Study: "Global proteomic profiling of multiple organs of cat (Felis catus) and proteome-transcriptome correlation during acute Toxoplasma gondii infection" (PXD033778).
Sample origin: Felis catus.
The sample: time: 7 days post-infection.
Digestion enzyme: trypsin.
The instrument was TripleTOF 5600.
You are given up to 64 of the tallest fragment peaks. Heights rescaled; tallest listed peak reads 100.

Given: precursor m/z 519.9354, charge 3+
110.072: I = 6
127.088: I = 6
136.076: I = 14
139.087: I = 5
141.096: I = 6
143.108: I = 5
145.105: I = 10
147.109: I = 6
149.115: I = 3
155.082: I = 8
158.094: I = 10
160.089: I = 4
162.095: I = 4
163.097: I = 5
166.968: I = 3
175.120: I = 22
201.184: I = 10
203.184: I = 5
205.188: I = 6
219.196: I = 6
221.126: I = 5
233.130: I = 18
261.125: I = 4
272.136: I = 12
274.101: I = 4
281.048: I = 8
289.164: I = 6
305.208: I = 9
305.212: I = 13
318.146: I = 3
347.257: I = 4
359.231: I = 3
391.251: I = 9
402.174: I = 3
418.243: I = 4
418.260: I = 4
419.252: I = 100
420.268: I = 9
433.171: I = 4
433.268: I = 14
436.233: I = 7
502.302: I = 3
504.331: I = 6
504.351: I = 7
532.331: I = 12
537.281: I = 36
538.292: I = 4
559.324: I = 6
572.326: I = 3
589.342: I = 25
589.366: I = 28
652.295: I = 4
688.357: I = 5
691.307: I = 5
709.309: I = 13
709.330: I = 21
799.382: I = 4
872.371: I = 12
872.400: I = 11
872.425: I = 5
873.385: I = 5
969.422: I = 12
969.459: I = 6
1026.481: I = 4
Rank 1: [iTRAQ8plex]-NLGPYGDTFNR (prob. 99%)
Modifications: an iTRAQ 8-plex tag on the N-terminus
Elemental formula: C62[13C]7H104N19[15N]O21
Calculated monoisotopic mass: 1556.7890 Da
Explained intensity: 59%
Bond coverage: 10 of 10
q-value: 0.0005
Organism: Felis catus
Order not shown by the fragments: none
Peaks accounted for:
175.12	y1
289.16	y2
436.23	y3
537.28	y4
652.30	y5
709.33	y6
872.40	y7
969.46	y8
1026.48	y9
419.25	b1
532.33	b2
589.37	b3
158.09	y1-NH3
272.14	y2-NH3
318.15	y5-NH3²⁺
691.31	y6-H2O
572.33	b3-NH3
504.35	a2
127.09	GP-CO internal
155.08	GP internal
233.13	PY-CO internal
261.13	PY internal
433.17	PYGD internal
136.08	imm(Y)
305.21	cleaved tag